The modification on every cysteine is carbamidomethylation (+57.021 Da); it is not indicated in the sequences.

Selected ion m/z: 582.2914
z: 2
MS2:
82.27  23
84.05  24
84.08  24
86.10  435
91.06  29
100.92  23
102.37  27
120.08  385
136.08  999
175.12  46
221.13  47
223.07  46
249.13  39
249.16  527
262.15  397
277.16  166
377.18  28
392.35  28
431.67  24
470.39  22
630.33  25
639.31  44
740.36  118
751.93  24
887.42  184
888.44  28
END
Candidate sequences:
  YLFTYVDSR (confidence 0.99)
Mods: none
Formula: C55H78N12O16
Mass error: +2.0 ppm
Intensity explained: 88%
Cleavages seen: 6 of 8
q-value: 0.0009
Protein match: GH16 domain-containing protein (SMACR_09536, A0A8S8ZFP8)
Residues: 346-354
Protein's organism: Sordaria macrospora
Observed mass: 1162.568 Da
Stretches of unproven order: Y1-L2, Y5-V6
Peak annotations: [(86.10, "imm. L/I"), (120.08, "imm. F"), (136.08, "imm. Y"), (175.12, "y1"), (249.16, "a2"), (262.15, "y2"), (277.16, "b2"), (377.18, "y3"), (639.31, "y5"), (740.36, "y6"), (887.42, "y7")]

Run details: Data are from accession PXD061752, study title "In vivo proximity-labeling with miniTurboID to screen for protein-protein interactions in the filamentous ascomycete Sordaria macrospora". Species sampled: Sordaria macrospora. Mycelium grown 3 days in BMM, biotin pulse; lysis, Strep-Tactin affinity capture of biotinylated proteins, SDS-PAGE, in-gel trypsin digestion, C18 StageTips; nanoLC C18 on Q Exactive HF, data-dependent top10 HCD; MaxQuant LFQ. Experimental condition: material: mycelium, biotin affinity-enriched proteins; medium: Biomalt maize medium. enzyme=trypsin. The instrument was Q Exactive HF. Fragments with a clear isotope pattern were recalculated as singly charged ions.